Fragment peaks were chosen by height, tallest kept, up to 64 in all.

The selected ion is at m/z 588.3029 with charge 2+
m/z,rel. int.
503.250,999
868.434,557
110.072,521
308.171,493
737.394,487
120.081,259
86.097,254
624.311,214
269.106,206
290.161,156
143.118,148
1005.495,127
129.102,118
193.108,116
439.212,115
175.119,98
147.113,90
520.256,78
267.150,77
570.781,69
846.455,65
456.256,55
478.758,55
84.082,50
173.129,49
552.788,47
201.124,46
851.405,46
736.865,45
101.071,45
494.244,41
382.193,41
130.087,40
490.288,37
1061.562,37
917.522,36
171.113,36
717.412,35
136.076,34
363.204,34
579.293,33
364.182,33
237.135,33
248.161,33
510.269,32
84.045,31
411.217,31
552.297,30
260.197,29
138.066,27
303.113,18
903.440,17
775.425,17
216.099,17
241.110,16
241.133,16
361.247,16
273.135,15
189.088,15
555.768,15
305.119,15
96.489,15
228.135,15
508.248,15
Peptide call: AVHMINFTSR
Probability correct: 99%
Could also be: none in contention
PTMs: none
Share of listed intensity explained: 77%
Bonds covered: 7 of 9
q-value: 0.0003
Protein match: Lipid storage droplets surface-binding protein 1 (PSYICH_LOCUS9764, A0A9P0D0J3)
Protein positions: 328-337
Protein's organism: Psylliodes chrysocephalus
Peaks accounted for: y1+ at 175.119 | y4+ at 510.269 | y5+ at 624.311 | y6+ at 737.394 | y7+ at 868.434 | y8+ at 1005.495 | y8++ at 503.250 | y9++ at 552.788 | b2+ at 171.113 | b3+ at 308.171 | b4+ at 439.212 | b5+ at 552.297 | y7-NH3+ at 851.405 | y8-H2O++ at 494.244 | b3-H2O+ at 290.161 | a2+ at 143.118 | a4+ at 411.217 | precursor-H2O++ at 579.293 | TS internal at 189.088 | IN internal at 228.135 | VH internal at 237.135 | HM-CO internal at 241.110 | HM internal at 269.106 | HMI internal at 382.193 | L/I immonium at 86.097 | H immonium at 110.072 | F immonium at 120.081

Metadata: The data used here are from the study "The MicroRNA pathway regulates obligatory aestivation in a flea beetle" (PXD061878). Biological source: Psylliodes chrysocephalus. Experimental condition: material: whole body, adult females (pool of 4). The sample was digested using trypsin. Spectra were acquired by HCD fragmentation; the instrument was Q Exactive.